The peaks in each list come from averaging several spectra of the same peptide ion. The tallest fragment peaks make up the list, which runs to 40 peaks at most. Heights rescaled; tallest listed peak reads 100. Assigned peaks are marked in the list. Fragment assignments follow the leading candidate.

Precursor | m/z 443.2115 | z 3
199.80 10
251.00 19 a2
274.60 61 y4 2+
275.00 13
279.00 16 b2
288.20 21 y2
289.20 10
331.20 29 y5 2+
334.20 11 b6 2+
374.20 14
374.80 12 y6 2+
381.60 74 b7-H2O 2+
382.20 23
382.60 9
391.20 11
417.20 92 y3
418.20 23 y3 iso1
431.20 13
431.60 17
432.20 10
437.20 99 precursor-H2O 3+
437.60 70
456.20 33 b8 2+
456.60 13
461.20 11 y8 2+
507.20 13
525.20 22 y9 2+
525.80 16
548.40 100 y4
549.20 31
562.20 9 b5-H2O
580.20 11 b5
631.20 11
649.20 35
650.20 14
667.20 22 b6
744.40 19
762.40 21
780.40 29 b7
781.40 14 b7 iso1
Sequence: DYETASLMEIR
Match confidence: 0.99
Monoisotopic mass: 1326.6126 Da; Cleavages seen: 7 of 10; Residues whose order the peaks leave open: D1-Y2, T4-A5, I10-R11

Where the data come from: The sample derives from Danio rerio. Precursor fragmentation: CID. Expect fragment mass errors of up to 0.5 m/z.